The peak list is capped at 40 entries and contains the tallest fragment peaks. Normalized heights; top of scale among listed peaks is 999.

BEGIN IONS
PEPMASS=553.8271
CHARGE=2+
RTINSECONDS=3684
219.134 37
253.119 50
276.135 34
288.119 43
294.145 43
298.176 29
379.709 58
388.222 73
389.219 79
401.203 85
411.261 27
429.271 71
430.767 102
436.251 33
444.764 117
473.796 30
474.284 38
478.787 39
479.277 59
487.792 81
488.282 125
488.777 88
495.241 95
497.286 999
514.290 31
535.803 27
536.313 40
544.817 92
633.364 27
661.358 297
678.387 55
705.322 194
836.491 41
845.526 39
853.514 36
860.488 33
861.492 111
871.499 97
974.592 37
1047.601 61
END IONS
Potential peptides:
* RRFAFPLSL (0.99)
PTMs: none | Error: -0.0 ppm | Cleavages seen: 4 of 8 | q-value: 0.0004 | Protein: Translation initiation factor eIF2B subunit epsilon (EIF2B5, Q13144) | Protein's organism: Homo sapiens | Neutral mass: 1105.640 Da | Order taken from the database: R1-F5
Annotation: 219.134 y2 | 429.271 y4 | 678.387 b5 | 388.222 b6^2 | 444.764 b7^2 | 488.282 b8^2 | 411.261 y4-18 | 514.290 b4-17 | 661.358 b5-17 | 379.709 b6-17^2 | 871.499 b7-17 | 436.251 b7-17^2 | 479.277 b8-18^2 | 544.817 precursor-18^2 | 298.176 int(PLS)

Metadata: The sample was sourced from Homo sapiens. Immunopeptidome study searching for HLA class I ligands derived from upstream open reading frames (uORFs) in malignant and benign tissues to find tumor-associated antigens. This deposit holds only benign CD34-enriched hematopoietic progenitor cells from five donors, each measured in 3 to 5 technical replicate injections. Conditions of this sample: material: CD34-enriched hematopoietic progenitor cells from mobilized blood; clinical group: benign (no hematological malignancy); extract: HLA class I peptides (W6/32 immunoaffinity); method: nano-LC-MS/MS, Orbitrap Fusion Lumos, CID, positive. There was no protease digestion in this experiment. Spectra were acquired by CID fragmentation.